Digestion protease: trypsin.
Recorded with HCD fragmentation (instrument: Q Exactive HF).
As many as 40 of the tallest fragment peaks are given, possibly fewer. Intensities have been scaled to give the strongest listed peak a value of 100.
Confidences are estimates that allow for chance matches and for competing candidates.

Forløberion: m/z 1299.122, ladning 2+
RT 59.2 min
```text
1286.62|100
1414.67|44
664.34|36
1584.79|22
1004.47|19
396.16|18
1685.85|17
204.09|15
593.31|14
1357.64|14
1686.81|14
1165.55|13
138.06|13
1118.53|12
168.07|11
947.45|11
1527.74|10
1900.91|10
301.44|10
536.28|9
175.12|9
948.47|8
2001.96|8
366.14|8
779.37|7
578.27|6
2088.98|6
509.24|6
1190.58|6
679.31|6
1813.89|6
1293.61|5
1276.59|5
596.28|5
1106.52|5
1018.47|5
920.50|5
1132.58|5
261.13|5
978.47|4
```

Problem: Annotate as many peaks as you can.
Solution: 175.12 is y1, 261.13 is internal M[+15.9949]L, 396.16 is b3, 509.24 is b4, 536.28 is y4, 578.27 is b5-H2O, 593.31 is y5, 596.28 is b5, 664.34 is y6, 679.31 is b6-H2O, 779.37 is y7, 947.45 is y9, 1004.47 is y10, 1118.53 is y11, 1165.55 is b11-H2O, 1286.62 is y13, 1293.61 is b13-H2O, 1357.64 is y14, 1414.67 is y15, 1527.74 is y16, 1584.79 is y17, 1685.85 is y18, 1813.89 is y19, 1900.91 is y20, 2001.96 is y21, 2088.98 is y22

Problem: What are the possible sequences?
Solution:
1. TFM[+15.9949]LSTSQTGLGAPANGPADAGPYTR 99%